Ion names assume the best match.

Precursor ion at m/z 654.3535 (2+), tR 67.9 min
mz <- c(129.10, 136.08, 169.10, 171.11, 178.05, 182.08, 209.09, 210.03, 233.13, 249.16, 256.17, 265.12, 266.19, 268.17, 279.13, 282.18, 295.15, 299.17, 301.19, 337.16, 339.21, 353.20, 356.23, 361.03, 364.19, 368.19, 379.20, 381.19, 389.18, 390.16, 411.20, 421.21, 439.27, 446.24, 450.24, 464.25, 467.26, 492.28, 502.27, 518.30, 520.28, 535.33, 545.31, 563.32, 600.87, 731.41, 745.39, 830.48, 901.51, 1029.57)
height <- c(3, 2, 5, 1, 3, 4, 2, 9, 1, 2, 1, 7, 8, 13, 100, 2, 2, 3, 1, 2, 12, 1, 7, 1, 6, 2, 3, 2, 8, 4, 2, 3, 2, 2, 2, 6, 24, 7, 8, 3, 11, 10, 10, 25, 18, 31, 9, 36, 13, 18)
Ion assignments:
* 182.08 = y_1 +Y
* 279.13 = y_2 +P
* 745.39 = y_7
* 301.19 = b_3 +AKT
* 464.25 = b_4 +Y
* 563.32 = b_5 +V
* 731.41 = b_7 +PA
* 830.48 = b_8 +V
* 901.51 = b_9 +A
* 1029.57 = b_10 +Q
* 390.16 = y_3-NH3
* 446.24 = b_4-H2O
* 545.31 = b_5-H2O
* 535.33 = a_5
* 169.10 = internal PA
* 171.11 = internal AV
* 265.12 = internal TY
* 268.17 = internal VPA
* 299.17 = internal VAQ
* 364.19 = internal TYV
* 467.26 = internal PAVAQ
* 492.28 = internal KTYV
* 136.08 = imm(Y)
Top hit: AKTYVPAVAQPY (0.99)
Modifications: none; Formula: C62H94N14O17; Mass error: +0.2 ppm; Protein match: Uncharacterized protein (CHLRE_09g405500v5, A0A2K3DF70); Protein positions: 36-47; Measured neutral mass: 1306.692 Da; Specificity: one end was not made by the enzyme; Stretches of unproven order: A1-T3, P6-A7

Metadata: This sample is of Chlamydomonas reinhardtii origin. Experimental condition: material: isolated lipid droplets; treatment: nitrogen starvation; genotype: wild type. Digestion was done with trypsin. Mass spectrometer used: Q Exactive HF.